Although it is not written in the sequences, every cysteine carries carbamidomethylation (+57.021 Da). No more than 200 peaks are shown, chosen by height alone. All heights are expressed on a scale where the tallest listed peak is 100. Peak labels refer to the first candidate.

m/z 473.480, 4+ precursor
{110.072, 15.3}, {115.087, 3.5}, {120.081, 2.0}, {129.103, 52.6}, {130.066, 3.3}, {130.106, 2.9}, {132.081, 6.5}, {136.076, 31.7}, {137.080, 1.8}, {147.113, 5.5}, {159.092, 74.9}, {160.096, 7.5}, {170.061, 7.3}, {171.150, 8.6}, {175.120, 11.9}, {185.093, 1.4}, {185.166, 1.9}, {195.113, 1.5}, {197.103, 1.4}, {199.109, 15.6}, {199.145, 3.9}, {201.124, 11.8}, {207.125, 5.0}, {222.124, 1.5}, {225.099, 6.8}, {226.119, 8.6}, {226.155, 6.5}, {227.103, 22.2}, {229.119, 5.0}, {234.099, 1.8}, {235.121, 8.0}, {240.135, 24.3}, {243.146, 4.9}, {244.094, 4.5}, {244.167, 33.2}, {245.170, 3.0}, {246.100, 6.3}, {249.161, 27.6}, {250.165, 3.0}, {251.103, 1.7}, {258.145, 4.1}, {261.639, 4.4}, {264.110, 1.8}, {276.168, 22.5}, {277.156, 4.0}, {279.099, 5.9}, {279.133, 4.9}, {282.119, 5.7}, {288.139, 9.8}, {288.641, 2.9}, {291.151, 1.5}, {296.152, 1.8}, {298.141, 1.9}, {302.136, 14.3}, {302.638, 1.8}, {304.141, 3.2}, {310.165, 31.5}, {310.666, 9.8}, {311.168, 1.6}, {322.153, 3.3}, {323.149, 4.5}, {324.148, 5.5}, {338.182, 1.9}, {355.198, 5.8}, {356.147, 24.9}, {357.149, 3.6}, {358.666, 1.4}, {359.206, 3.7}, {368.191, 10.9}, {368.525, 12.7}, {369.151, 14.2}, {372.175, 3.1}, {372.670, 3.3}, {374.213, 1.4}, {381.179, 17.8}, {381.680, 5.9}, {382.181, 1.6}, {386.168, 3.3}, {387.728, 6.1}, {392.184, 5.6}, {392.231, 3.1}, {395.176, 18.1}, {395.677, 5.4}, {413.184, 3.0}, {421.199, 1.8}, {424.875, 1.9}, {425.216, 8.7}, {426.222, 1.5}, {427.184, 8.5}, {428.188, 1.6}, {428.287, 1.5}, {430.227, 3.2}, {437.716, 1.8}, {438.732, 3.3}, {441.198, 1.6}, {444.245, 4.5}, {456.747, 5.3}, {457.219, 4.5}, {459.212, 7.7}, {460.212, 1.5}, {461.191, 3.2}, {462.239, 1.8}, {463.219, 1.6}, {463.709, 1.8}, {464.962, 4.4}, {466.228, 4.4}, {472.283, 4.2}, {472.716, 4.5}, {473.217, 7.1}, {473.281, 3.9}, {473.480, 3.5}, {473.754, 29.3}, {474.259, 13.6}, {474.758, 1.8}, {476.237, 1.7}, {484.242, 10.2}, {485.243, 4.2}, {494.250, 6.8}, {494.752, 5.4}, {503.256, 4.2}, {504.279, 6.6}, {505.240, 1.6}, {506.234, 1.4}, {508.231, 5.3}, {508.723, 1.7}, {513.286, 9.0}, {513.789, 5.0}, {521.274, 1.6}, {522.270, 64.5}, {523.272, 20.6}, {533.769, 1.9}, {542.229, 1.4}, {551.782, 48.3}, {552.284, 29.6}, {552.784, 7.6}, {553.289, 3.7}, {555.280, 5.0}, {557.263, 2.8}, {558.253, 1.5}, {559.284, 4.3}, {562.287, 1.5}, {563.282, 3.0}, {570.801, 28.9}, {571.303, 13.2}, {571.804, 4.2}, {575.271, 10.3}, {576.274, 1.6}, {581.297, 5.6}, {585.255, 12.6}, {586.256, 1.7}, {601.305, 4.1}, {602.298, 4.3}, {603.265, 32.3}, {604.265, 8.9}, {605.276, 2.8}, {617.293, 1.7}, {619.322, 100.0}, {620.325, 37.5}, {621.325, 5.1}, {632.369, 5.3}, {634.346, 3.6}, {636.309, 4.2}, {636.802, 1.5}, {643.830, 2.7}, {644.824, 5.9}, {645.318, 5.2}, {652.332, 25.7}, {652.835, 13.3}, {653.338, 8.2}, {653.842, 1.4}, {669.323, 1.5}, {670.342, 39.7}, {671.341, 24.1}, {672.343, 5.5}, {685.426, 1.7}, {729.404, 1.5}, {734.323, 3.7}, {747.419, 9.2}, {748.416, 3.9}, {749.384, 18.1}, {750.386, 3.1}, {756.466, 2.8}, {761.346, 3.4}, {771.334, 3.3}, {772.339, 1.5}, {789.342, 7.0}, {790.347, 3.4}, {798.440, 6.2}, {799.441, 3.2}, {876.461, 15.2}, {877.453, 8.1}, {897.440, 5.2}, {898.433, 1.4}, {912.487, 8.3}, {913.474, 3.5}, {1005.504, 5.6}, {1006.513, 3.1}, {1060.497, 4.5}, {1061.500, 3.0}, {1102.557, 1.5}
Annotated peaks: {"110.072": "imm H", "136.076": "imm Y", "137.080": "imm Y 13C", "159.092": "imm W", "160.096": "imm W 13C", "175.120": "y1", "185.093": "int. SP", "195.113": "int. PP", "197.103": "int. SH-28", "199.109": "int. PE-28", "207.125": "int. PH-28", "225.099": "int. SH", "226.155": "int. KP", "227.103": "int. PE", "235.121": "int. PH", "240.135": "int. EK-18", "251.103": "int. SY", "258.145": "int. EK", "261.639": "y4(2+)", "264.110": "b3-18", "282.119": "b3", "296.152": "int. HW-28", "302.136": "b6(2+)", "302.638": "b6(2+) 13C", "304.141": "int. HSP-18", "310.165": "y5(2+)", "310.666": "y5(2+) 13C", "311.168": "y5(2+) 13C2", "322.153": "int. HSP", "324.148": "int. HW", "338.182": "y2", "355.198": "int. EKP", "356.147": "int. PEE", "357.149": "int. PEE 13C", "368.191": "y9(3+)", "368.525": "y9(3+) 13C", "369.151": "b4", "374.213": "y6(2+)", "386.168": "b7-18(2+)", "395.176": "b7(2+)", "395.677": "b7(2+) 13C", "413.184": "int. WPE", "421.199": "int. PHW", "425.216": "y3", "426.222": "y3 13C", "438.732": "y7(2+)", "457.219": "b12(3+)", "459.212": "int. HSPH", "460.212": "int. HSPH 13C", "473.480": "prec(4+)", "484.242": "int. PEEK", "485.243": "int. PEEK 13C", "494.250": "y8-18(2+)", "494.752": "y8-18(2+) 13C", "503.256": "y8(2+)", "505.240": "y4-17", "508.231": "int. SPHW", "522.270": "y4", "523.272": "y4 13C", "542.229": "int. WPEE", "551.782": "y9(2+)", "552.284": "y9(2+) 13C", "552.784": "y9(2+) 13C2", "553.289": "y9(2+) 13C3", "575.271": "a6", "576.274": "a6 13C", "581.297": "int. PEEKP", "585.255": "b6-18", "586.256": "b6-18 13C", "601.305": "y5-18", "602.298": "y5-17", "603.265": "b6", "604.265": "b6 13C", "619.322": "y5", "620.325": "y5 13C", "621.325": "y5 13C2", "636.309": "y10-17(2+)", "644.824": "y10(2+)", "729.404": "y6-18", "747.419": "y6", "748.416": "y6 13C", "761.346": "a7", "771.334": "b7-18", "772.339": "b7-18 13C", "789.342": "b7", "790.347": "b7 13C", "876.461": "y7", "1005.504": "y8", "1006.513": "y8 13C", "1102.557": "y9"}
Best hit: GSHSPHWPEEKPPSYR [very strong]
Formula: C85H119N25O25 | Theoretical neutral mass: 1889.8809 Da | Explained intensity: 57% | Organism: Homo sapiens | Residues the ladder does not order: G1-H3, P5-H6

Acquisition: The sample was taken from Homo sapiens. The proteins underwent trypsin digestion. Ions fragmented via HCD.